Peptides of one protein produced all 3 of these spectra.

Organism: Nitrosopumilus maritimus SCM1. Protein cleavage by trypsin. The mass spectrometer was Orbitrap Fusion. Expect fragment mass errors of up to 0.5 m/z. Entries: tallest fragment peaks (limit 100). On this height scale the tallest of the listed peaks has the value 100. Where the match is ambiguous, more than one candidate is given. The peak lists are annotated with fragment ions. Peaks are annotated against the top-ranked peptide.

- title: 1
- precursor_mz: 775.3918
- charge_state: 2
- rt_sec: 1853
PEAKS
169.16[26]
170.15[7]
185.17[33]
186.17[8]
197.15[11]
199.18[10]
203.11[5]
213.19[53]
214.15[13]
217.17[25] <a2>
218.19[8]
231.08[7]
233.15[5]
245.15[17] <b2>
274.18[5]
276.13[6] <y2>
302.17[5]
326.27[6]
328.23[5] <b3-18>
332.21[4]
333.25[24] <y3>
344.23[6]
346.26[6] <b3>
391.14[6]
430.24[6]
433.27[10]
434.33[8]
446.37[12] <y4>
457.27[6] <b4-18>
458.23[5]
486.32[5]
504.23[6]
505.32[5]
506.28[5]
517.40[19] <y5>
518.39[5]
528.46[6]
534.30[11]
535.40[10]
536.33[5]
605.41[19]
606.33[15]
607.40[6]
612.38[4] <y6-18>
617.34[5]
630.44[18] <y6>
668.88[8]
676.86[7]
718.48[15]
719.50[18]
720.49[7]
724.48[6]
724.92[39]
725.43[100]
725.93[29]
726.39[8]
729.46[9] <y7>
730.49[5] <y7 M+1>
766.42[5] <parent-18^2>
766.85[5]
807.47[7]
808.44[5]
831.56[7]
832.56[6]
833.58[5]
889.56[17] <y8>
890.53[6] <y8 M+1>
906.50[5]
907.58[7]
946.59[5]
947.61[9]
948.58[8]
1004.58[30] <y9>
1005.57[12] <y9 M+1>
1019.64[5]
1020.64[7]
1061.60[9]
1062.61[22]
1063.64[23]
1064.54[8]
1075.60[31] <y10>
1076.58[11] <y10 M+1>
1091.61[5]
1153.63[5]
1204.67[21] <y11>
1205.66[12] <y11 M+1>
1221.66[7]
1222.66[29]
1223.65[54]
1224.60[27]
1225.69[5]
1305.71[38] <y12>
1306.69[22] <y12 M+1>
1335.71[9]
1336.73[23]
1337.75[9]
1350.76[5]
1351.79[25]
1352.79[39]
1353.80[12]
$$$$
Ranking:
1. IMTEADC(cam)VLAIGTR, 99%

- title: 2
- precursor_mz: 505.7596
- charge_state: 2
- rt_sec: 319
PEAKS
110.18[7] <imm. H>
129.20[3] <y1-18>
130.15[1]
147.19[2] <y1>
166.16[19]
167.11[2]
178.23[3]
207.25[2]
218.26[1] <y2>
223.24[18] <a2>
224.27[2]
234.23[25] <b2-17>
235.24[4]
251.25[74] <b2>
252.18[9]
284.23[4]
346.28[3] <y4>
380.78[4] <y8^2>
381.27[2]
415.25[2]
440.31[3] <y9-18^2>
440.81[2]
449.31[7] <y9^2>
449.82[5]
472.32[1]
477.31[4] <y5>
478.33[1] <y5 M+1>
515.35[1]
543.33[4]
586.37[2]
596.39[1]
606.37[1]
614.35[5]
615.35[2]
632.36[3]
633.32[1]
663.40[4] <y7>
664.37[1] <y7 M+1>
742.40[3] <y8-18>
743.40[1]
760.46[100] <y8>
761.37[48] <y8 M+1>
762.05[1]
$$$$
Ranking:
1. LHPGEMGAAK, 99%

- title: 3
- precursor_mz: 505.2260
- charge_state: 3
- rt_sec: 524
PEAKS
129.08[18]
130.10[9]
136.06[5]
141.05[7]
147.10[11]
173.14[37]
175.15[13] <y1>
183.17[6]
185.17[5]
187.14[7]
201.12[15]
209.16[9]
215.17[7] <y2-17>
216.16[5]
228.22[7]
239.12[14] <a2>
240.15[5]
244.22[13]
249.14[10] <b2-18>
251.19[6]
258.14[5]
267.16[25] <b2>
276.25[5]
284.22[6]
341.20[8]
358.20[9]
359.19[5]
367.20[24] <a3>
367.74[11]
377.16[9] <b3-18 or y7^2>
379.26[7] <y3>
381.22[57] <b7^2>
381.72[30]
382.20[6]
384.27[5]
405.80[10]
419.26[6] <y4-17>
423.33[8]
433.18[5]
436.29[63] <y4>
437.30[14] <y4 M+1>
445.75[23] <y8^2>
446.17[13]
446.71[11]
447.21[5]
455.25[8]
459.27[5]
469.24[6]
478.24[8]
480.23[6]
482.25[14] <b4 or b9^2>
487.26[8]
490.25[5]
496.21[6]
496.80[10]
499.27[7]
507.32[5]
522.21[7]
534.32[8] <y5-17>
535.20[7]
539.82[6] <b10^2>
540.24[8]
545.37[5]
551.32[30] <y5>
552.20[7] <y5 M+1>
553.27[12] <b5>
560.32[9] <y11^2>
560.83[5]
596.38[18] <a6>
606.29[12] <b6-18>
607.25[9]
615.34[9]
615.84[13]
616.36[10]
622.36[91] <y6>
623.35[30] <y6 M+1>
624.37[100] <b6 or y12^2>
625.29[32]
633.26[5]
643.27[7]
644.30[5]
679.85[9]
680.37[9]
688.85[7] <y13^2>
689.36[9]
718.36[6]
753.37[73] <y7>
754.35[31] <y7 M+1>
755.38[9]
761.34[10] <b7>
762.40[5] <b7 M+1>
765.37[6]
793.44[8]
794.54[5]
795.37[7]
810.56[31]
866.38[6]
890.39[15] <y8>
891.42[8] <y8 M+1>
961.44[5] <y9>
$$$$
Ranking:
1. HEQSAAHMADGFGR, 99%

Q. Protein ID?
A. Acetolactate synthase (Nmar_1072, A9A4J0).

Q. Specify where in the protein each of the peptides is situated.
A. HEQSAAHMADGFGR (52-65), IMTEADCVLAIGTR (269-282), LHPGEMGAAK (365-374).

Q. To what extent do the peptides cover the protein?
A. Of 566 residues, they cover 38 (7%).